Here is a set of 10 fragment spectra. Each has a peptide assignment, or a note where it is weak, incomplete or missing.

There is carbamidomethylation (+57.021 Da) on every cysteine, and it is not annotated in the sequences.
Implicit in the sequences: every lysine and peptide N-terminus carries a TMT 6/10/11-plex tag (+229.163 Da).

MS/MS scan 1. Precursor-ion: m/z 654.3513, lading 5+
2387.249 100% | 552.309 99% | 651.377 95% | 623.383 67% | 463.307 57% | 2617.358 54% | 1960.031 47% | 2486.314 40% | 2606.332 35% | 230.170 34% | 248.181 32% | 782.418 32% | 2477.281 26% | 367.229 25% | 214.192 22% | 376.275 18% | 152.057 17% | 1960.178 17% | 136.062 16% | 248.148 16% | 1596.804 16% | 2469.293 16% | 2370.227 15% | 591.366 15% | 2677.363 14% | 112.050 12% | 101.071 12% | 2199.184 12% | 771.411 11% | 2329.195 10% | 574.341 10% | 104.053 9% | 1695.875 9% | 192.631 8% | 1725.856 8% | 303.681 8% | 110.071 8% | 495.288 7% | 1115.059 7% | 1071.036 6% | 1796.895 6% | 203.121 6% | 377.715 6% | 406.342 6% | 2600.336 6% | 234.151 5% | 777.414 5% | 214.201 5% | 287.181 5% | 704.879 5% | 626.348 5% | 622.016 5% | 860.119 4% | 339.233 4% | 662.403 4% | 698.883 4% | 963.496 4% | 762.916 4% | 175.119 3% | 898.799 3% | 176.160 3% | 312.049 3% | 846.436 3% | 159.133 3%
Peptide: no peptide assigned

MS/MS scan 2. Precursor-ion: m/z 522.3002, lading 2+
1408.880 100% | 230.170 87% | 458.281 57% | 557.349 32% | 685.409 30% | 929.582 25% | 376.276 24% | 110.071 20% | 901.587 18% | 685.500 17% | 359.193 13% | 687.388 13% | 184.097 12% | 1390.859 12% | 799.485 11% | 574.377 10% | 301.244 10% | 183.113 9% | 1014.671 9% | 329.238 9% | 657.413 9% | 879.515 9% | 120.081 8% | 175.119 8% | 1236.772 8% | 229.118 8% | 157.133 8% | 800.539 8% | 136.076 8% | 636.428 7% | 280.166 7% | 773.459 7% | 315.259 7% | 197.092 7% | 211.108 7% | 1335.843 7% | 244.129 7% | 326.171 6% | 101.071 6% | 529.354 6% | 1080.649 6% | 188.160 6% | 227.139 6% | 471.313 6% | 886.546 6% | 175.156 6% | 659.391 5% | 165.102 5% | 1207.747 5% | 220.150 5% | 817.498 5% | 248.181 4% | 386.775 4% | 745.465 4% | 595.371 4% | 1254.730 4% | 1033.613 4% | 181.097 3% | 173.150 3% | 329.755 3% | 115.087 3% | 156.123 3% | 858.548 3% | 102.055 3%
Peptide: no reliable match

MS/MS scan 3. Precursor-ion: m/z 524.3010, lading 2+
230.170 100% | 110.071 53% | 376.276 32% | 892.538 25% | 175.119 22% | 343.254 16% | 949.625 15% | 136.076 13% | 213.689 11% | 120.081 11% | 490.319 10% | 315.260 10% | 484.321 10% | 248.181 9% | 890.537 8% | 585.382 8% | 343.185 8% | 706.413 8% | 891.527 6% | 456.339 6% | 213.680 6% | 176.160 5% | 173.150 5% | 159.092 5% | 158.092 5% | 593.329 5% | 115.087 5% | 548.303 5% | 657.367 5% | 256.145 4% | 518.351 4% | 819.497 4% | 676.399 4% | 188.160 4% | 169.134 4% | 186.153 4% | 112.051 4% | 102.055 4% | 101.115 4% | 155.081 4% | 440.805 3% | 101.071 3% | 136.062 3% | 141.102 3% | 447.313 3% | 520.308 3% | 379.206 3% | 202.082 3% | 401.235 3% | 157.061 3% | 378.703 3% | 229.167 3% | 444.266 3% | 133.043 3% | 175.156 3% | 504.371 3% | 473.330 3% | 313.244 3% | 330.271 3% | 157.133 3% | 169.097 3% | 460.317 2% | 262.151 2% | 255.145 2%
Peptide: none found

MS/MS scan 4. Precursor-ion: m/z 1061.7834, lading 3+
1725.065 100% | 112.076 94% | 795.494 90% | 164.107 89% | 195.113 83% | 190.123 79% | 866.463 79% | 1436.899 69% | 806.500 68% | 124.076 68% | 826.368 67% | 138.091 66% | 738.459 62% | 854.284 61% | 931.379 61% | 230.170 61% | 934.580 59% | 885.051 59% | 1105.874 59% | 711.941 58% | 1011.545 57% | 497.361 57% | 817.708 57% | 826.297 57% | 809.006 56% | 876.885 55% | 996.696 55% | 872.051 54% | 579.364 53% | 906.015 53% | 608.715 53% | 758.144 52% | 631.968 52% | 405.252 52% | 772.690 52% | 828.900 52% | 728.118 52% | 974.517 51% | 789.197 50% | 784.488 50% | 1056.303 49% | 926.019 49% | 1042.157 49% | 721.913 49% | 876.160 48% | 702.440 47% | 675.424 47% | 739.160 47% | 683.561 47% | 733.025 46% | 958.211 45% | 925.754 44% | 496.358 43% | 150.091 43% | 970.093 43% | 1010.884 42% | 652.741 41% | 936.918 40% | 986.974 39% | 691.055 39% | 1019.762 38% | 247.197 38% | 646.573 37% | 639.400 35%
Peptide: none found

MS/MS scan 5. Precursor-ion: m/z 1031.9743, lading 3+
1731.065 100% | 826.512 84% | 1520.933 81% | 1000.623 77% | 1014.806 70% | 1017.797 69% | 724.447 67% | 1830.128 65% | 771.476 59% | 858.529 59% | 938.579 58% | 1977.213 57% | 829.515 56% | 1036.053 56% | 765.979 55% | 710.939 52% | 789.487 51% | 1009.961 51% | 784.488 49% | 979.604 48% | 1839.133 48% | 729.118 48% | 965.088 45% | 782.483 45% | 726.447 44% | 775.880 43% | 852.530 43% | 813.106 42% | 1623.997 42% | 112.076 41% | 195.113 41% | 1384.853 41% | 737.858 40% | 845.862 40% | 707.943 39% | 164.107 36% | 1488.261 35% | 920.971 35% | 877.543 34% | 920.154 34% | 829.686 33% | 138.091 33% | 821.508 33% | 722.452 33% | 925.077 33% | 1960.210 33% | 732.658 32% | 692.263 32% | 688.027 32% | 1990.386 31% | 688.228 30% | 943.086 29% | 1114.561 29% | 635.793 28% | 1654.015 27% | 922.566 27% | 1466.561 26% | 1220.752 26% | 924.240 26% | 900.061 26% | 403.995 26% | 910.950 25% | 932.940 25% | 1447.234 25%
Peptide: no confident match

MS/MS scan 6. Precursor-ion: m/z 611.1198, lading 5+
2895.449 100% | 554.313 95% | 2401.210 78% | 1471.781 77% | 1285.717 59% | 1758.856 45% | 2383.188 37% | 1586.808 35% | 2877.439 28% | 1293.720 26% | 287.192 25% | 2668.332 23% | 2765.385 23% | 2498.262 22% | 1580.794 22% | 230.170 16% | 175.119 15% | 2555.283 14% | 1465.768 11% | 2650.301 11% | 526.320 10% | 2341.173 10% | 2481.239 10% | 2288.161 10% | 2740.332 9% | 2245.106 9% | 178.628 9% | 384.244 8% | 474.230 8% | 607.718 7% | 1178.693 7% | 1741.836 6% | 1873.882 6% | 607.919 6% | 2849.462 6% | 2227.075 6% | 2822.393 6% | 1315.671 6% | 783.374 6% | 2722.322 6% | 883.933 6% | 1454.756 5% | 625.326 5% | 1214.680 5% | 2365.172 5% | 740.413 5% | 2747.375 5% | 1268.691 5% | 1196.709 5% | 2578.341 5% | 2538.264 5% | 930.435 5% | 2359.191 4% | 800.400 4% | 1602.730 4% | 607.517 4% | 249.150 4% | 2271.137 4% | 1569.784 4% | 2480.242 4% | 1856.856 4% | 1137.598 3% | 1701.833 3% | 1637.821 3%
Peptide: no reliable match

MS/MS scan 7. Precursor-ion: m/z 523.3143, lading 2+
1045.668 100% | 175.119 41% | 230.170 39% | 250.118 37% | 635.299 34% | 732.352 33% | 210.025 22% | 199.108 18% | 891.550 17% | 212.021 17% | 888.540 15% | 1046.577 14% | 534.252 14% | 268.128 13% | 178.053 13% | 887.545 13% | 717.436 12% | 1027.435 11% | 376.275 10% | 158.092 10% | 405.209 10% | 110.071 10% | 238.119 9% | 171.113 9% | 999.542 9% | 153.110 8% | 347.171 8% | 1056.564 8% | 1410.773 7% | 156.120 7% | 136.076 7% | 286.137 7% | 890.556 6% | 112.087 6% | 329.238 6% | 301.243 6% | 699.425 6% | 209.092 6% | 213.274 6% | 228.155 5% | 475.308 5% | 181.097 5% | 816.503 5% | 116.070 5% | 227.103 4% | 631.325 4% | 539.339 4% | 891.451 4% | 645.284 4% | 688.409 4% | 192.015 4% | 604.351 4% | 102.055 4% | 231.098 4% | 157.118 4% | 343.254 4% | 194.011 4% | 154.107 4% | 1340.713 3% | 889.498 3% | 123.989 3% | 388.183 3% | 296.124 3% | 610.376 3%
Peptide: LLNEATR
Conf.: 15%
Alternatives: LINEATR - 15%
Identified fragments (top candidate): 102.06 Imm-E, 112.09 Imm-R-NH3, 158.09 y1-NH3, 175.12 y1, 230.17 whole tag, 343.25 b1, 699.43 b4

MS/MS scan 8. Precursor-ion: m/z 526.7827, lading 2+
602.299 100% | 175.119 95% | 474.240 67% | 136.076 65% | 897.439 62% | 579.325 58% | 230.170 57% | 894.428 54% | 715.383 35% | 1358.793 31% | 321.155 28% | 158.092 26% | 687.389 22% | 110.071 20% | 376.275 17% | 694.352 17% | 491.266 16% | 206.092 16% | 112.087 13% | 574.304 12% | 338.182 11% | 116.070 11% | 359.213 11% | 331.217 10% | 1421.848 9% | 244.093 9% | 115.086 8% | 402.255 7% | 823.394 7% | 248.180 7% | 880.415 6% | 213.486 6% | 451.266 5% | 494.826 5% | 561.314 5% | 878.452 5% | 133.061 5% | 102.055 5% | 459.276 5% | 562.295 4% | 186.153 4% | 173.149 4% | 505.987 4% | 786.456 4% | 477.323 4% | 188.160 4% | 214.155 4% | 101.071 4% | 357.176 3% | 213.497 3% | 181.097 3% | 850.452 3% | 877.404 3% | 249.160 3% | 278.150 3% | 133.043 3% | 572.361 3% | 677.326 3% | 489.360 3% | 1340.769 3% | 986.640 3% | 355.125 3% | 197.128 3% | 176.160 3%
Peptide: no peptide assigned

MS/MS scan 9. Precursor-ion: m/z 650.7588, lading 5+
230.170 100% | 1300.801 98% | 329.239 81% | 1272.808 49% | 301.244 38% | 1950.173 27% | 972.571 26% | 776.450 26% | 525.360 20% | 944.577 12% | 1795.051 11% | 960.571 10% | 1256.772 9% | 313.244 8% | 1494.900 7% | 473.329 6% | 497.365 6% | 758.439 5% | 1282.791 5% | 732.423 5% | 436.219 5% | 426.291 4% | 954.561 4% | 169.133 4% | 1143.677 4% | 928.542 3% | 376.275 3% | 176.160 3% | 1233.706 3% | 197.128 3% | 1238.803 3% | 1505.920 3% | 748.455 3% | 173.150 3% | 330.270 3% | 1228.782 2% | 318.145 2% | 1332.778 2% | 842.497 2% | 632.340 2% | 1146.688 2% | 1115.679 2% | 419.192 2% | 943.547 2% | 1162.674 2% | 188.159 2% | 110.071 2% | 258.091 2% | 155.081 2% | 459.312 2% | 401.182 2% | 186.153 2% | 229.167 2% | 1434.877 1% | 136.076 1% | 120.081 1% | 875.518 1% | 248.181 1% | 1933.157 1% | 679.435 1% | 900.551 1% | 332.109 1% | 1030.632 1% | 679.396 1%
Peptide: unidentified

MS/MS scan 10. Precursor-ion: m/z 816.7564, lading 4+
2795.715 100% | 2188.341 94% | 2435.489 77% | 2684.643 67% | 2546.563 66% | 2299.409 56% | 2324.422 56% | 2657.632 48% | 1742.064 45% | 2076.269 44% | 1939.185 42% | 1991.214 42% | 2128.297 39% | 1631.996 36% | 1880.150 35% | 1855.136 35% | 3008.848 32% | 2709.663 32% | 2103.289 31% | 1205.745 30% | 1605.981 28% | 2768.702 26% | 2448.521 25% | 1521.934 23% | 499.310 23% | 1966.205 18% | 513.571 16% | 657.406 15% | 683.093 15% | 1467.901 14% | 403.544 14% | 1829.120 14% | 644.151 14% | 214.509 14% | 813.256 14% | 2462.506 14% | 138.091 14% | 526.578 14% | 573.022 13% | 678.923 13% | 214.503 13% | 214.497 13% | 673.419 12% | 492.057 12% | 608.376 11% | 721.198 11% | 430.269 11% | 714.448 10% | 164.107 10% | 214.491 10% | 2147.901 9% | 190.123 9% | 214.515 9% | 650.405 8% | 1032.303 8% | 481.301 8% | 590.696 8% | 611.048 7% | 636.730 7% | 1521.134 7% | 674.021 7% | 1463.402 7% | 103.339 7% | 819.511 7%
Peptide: unidentified

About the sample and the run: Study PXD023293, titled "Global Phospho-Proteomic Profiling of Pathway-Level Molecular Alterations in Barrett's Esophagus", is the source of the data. In terms of species, the sample is from Homo sapiens. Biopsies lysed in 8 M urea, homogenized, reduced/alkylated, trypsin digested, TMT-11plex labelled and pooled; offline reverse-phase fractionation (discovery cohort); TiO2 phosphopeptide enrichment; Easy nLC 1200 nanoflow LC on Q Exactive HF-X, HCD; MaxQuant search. Proteolysis was carried out with trypsin. Analysis was carried out on Q Exactive HF-X. Where isotope peaks gave a fragment's charge, it was converted to its singly charged m/z.